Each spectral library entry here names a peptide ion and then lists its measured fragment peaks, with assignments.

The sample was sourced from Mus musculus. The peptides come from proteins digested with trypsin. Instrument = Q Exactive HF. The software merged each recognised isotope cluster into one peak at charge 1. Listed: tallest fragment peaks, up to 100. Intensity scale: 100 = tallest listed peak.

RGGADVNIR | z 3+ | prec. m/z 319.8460
• 141.102 7
• 147.113 7
• 152.071 3
• 156.113 2
• 157.109 2 [y1-H2O]
• 158.092 5 [y1-NH3]
• 160.028 2
• 169.097 6
• 173.129 1
• 175.119 29 [y1]
• 178.039 6
• 182.045 2
• 183.113 1
• 184.600 2
• 186.124 11 [VN-CO internal]
• 187.108 4
• 197.103 2 [b2-NH3]
• 197.129 2
• 198.002 5
• 200.139 6 [NI-CO internal]
• 201.124 2
• 214.119 2 [VN internal]
• 216.012 7
• 218.150 2
• 228.134 2 [NI internal]
• 232.141 1
• 243.157 2 [a3]
• 249.643 2
• 255.643 2
• 271.151 10 [b3]
• 271.176 5 [y2-NH3]
• 274.187 33
• 281.102 34
• 288.203 21 [y2]
• 296.162 5
• 298.188 3
• 311.195 6
• 314.193 16 [a4]
• 329.716 6
• 342.188 25 [b4]
• 368.206 2
• 372.728 3
• 375.235 6
• 378.225 2
• 385.223 16 [y3-NH3]
• 389.215 2
• 400.288 3
• 402.246 49 [y3]
• 413.214 13
• 422.767 3
• 440.189 6 [b5-NH3]
• 457.215 100 [b5]
• 472.277 21
• 484.288 2 [y4-NH3]
• 498.279 7
• 501.315 6 [y4]
• 502.333 5
• 512.319 2
• 556.283 4 [b6]
• 559.356 7
• 571.345 4
• 573.299 2
• 628.404 2
• 745.457 32
• 854.509 3
Chance of being right: 0.99

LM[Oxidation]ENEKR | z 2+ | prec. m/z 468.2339
• 147.113 9
• 157.134 2
• 158.093 2 [y1-NH3]
• 166.086 1
• 169.134 9
• 175.119 11 [y1]
• 180.102 51
• 183.113 3
• 185.129 1
• 190.065 2
• 197.129 14 [b2-CH4SO]
• 199.144 2
• 200.140 2
• 201.033 1
• 201.124 2
• 204.135 1
• 208.097 4
• 213.088 2
• 214.155 1
• 215.140 1
• 216.098 13
• 218.060 5
• 221.129 2
• 225.124 10
• 235.119 1
• 240.135 1
• 242.150 26
• 244.101 1
• 245.125 2
• 249.090 1
• 258.145 2
• 261.127 18 [b2]
• 262.151 6
• 276.156 1
• 291.167 8
• 302.146 4
• 315.172 1
• 319.173 29
• 326.170 1 [b3-CH4SO]
• 328.184 2
• 341.219 2
• 358.144 1
• 370.196 2
• 370.689 1
• 376.194 4
• 390.234 6
• 393.684 1
• 418.226 5
• 427.725 1
• 432.257 13 [y3]
• 447.231 14
• 489.303 4
• 503.245 3
• 504.213 2 [b4]
• 509.239 1
• 510.278 3
• 529.274 4 [y4-NH3]
• 530.269 19
• 534.303 1
• 546.300 33 [y4]
• 562.300 9
• 566.576 1
• 588.372 4
• 594.267 16
• 607.332 22
• 623.260 2
• 629.337 51
• 657.328 11 [y5-H2O]
• 661.366 9
• 675.342 100 [y5]
• 685.328 2
• 693.335 44
• 708.304 2
• 717.415 9
• 736.340 1
• 740.368 3
• 750.417 5
• 757.396 1
• 758.379 24 [y6-CH4SO]
• 762.414 5
• 790.411 8
• 803.385 11
• 804.367 4 [y6-H2O]
• 805.353 2 [y6-NH3]
• 821.455 3
• 822.379 41 [y6]
• 833.346 1
• 871.464 42
• 899.441 9
Chance of being right: 0.99

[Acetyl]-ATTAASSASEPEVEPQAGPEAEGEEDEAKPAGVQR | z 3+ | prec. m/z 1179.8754
• 197.092 1 [b2-H2O]
• 226.119 1 [PQ internal]
• 227.103 2 [EP internal]
• 280.129 4
• 298.140 10 [b3-H2O]
• 316.150 3 [b3]
• 326.171 2 [PEV internal]
• 369.177 18 [b4-H2O]
• 387.188 19 [b4]
• 455.213 2 [EPEV internal]
• 458.225 26 [b5]
• 527.248 4 [b6-H2O]
• 545.257 13 [b6]
• 596.268 7
• 614.280 6 [b7-H2O]
• 627.358 17 [y6]
• 685.316 15 [b8-H2O]
• 703.327 1 [b8]
• 751.364 1
• 755.452 2 [y7]
• 772.350 2 [b9-H2O]
• 874.082 1
• 955.536 5 [y9]
• 1385.666 4 [y13]
• 1418.161 5 [y27++]
• 1514.708 1 [y14]
• 1585.749 2 [y15]
• 1811.844 8 [y17]
• 1868.865 12 [y18]
• 1939.899 6 [y19]
• 1992.878 2
• 2165.014 51 [y21]
• 2167.004 1
• 2276.045 6 [y22-H2O]
• 2294.057 9 [y22]
• 2393.130 2 [y23]
• 2555.614 1
• 2601.211 3 [y25-H2O]
• 2619.221 100 [y25]
• 2730.254 4 [y26-H2O]
• 2748.261 5 [y26]
• 2835.292 17 [y27]
• 2906.343 8 [y28]
• 2993.359 9 [y29]
• 3080.391 9 [y30]
• 3151.439 6 [y31]
Chance of being right: 0.99